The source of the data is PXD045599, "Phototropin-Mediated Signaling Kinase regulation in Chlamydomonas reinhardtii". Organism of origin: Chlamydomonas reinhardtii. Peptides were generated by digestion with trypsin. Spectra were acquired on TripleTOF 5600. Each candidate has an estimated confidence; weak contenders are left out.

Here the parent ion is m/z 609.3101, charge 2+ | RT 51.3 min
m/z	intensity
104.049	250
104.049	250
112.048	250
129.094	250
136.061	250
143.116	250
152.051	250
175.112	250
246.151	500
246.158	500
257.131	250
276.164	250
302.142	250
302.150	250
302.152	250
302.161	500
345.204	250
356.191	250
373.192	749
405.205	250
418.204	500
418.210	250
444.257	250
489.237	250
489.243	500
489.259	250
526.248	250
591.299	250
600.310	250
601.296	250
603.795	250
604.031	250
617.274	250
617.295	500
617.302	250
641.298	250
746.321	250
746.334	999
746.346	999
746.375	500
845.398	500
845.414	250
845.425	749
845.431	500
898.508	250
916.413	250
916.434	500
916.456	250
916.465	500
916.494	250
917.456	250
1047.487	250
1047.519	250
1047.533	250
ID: GIMAVEQAGDAR [0.99]
Mods: none
Intensity explained: 28%
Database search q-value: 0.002
Protein's organism: Chlamydomonas reinhardtii
Precursor neutral mass: 1216.606 Da
Order not shown by the fragments: G1-I2, G9-D10, A11-R12
Peak annotations:
143.116 → a2
246.158 → y2
302.152 → b3
373.192 → b4
418.204 → y4
489.243 → y5
601.296 → b6
617.302 → y6
746.346 → y7
845.414 → y8
916.456 → y9
917.456 → y9 isotope
1047.487 → y10